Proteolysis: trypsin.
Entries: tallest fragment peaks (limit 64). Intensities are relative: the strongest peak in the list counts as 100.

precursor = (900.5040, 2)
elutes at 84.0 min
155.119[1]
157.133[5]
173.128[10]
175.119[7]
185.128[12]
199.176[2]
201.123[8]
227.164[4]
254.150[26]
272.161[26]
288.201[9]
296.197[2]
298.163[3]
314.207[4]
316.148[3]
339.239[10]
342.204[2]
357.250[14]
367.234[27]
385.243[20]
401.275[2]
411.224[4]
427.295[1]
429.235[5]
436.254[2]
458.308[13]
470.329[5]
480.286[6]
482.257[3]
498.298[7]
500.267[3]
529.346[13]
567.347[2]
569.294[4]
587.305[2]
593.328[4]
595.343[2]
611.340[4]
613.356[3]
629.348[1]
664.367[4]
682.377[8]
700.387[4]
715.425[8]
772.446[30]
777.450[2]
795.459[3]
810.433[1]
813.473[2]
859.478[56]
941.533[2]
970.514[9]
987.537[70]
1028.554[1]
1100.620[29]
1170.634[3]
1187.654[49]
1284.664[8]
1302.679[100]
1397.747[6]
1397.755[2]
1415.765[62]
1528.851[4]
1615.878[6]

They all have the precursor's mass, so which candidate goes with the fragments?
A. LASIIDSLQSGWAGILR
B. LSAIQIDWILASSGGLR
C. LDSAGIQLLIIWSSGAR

A

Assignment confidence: 0.99
Explained peaks:
157.133	a2
173.128	int SI-CO
175.119	y1
185.128	b2
201.123	int SI
254.150	b3-H2O
272.161	b3
288.201	y2
296.197	int SII-H2O
314.207	int SII
316.148	int IDS
342.204	int IID
357.250	a4
367.234	b4-H2O
385.243	b4
429.235	int SIID
458.308	y4
529.346	y5
595.343	b6-H2O
613.356	b6
682.377	b7-H2O
700.387	b7
715.425	y6
772.446	y7
795.459	b8-H2O
813.473	b8
859.478	y8
941.533	b9
970.514	y9-NH3
987.537	y9
1028.554	b10
1100.620	y10
1170.634	y11-NH3
1187.654	y11
1284.664	y12-H2O
1302.679	y12
1397.755	y13-H2O
1415.765	y13
1528.851	y14
1615.878	y15